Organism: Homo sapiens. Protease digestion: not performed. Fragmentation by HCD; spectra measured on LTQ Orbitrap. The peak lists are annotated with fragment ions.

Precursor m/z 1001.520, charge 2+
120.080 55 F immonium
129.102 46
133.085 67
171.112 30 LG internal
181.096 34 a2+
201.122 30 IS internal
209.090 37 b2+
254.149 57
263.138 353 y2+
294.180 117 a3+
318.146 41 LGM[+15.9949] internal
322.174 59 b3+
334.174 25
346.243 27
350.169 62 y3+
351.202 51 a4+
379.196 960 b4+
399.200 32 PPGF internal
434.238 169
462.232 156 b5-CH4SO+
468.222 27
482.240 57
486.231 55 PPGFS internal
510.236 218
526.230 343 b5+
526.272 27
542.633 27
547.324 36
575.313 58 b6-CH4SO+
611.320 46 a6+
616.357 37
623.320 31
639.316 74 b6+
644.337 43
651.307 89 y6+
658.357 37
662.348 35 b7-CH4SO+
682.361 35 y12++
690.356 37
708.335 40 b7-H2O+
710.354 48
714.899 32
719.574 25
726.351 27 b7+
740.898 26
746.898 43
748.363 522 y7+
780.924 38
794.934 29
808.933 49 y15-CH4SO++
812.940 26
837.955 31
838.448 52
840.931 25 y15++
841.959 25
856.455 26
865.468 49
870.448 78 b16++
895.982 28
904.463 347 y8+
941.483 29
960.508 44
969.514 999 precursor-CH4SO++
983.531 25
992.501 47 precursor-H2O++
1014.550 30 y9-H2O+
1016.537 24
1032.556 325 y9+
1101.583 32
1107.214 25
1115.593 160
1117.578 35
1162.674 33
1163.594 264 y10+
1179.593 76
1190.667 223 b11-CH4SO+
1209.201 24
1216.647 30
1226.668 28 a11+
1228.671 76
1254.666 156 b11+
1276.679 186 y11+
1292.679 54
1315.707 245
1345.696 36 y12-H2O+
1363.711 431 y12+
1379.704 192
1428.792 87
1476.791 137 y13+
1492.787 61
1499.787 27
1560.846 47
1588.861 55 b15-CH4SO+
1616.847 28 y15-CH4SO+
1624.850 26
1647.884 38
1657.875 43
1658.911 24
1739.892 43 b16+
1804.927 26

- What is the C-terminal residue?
  The residue is phenylalanine (F).

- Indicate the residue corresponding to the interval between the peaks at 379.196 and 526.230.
  With a residue mass of 147.035, methionine (M) with oxidation matches the gap of 147.034.

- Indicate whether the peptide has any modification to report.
  Yes, record cyclisation to pyroglutamate on the N-terminus and oxidation on M5.

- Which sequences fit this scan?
  * [-17.0265]-QPLGM[+15.9949]ISLMKRPPGFSPF, probability 0.90
* [-17.0265]-QPLGMISLM[+15.9949]KRPPGFSPF, probability 0.10
The fragments leave the site open.

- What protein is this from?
  Kininogen-1 (KNG1, P01042), residues 371 to 388.

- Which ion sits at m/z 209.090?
  m/z: 209.090 | Ion: b2+ | Description: the first 2 residues (QP), charge 1+

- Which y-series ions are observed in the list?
  y2, y3, y6, y7, y8, y9, y10, y11, y12, y13 and y15.

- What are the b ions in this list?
  b2, b3, b4, b5, b6, b7, b11 and b16.